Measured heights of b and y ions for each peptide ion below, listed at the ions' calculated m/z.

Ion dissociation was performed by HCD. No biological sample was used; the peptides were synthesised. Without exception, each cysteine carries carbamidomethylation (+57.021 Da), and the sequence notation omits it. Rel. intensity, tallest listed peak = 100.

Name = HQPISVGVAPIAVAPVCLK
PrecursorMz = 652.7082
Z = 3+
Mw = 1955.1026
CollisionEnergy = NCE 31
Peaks
147.113=19% [y1]
260.197=5% [y2]
266.125=34% [b2]
282.150=4% [b5²⁺]
308.678=6% [y5²⁺]
331.685=4% [b6²⁺]
344.197=4% [y6²⁺]
360.195=25% [b7²⁺]
409.730=23% [b8²⁺]
420.228=21% [y3]
445.248=26% [b9²⁺]
476.262=8% [b4]
493.775=24% [b10²⁺]
519.296=6% [y4]
534.318=22% [y10²⁺]
550.317=8% [b11²⁺]
563.294=12% [b5]
569.836=4% [y11²⁺]
585.835=9% [b12²⁺]
616.349=100% [y5]
619.370=3% [y12²⁺]
635.369=14% [b13²⁺]
662.362=10% [b6]
687.386=68% [y6]
719.383=80% [b7]
786.454=55% [y7]
818.452=41% [b8]
857.491=84% [y8]
889.489=96% [b9]
970.575=18% [y9]
1067.628=52% [y10]
1099.626=3% [b11]
1170.663=5% [b12]

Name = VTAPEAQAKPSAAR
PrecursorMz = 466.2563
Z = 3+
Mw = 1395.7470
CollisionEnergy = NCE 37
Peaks
175.119=12% [y1]
201.123=13% [b2]
246.156=1% [y2]
251.143=5% [y5²⁺]
317.193=2% [y3]
350.709=1% [y7²⁺]
404.225=7% [y4]
414.738=2% [y8²⁺]
450.257=23% [y9²⁺]
501.278=100% [y5]
514.778=13% [y10²⁺]
563.304=46% [y11²⁺]
598.823=8% [y12²⁺]
629.373=27% [y6]
700.410=43% [y7]
828.469=23% [y8]
899.506=27% [y9]
1028.548=13% [y10]
1125.601=6% [y11]

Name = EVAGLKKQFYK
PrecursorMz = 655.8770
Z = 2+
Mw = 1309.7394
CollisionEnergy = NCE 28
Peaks
147.113=24% [y1]
229.118=31% [b2]
300.155=4% [b3]
310.176=32% [y2]
357.177=9% [b4]
421.250=2% [y6²⁺]
457.245=15% [y3]
470.261=6% [b5]
477.792=6% [y7²⁺]
506.303=23% [y8²⁺]
541.821=100% [y9²⁺]
582.824=13% [b10²⁺]
585.303=14% [y4]
591.356=27% [y10²⁺]
598.356=2% [b6]
713.398=31% [y5]
726.451=8% [b7]
841.493=38% [y6]
854.509=9% [b8]
954.577=14% [y7]
1001.578=17% [b9]
1011.599=36% [y8]
1082.636=59% [y9]
1164.641=16% [b10]